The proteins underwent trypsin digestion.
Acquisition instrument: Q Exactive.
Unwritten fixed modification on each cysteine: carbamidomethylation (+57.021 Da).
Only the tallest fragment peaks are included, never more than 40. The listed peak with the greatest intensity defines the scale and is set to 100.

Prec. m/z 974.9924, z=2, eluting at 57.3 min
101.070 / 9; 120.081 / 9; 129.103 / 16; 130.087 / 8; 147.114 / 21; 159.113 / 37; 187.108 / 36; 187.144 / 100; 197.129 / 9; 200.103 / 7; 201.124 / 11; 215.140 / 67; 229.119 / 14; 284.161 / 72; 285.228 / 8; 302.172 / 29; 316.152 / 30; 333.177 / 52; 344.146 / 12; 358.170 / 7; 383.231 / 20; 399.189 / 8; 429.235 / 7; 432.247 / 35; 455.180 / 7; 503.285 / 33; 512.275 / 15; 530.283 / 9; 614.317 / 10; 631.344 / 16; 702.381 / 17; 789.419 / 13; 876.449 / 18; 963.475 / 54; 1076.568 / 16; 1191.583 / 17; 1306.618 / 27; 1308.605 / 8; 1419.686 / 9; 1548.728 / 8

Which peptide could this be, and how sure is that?
- TLSVEIDDLSSSAQAVGEK: 99%

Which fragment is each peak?
| m/z | ion |
|---|---|
| 101.070 | immonium Q |
| 129.103 | y1-H2O |
| 130.087 | y1-NH3 |
| 147.114 | y1 |
| 159.113 | SV-CO internal |
| 187.108 | SV internal |
| 187.144 | a2 |
| 197.129 | b2-H2O |
| 200.103 | AQ internal |
| 201.124 | LS internal |
| 215.140 | b2 |
| 229.119 | VE internal |
| 284.161 | b3-H2O |
| 302.172 | b3 |
| 316.152 | y3-NH3 |
| 333.177 | y3 |
| 344.146 | IDD internal |
| 383.231 | b4-H2O |
| 429.235 | LSVE internal |
| 432.247 | y4 |
| 503.285 | y5 |
| 512.275 | b5-H2O |
| 530.283 | b5 |
| 614.317 | y6-NH3 |
| 631.344 | y6 |
| 702.381 | y7 |
| 789.419 | y8 |
| 876.449 | y9 |
| 963.475 | y10 |
| 1076.568 | y11 |
| 1191.583 | y12 |
| 1306.618 | y13 |

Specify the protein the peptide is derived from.
HAMP domain protein (TPHV1_160058, A0A0B7GUN7, Treponema phagedenis), residues 329 to 347.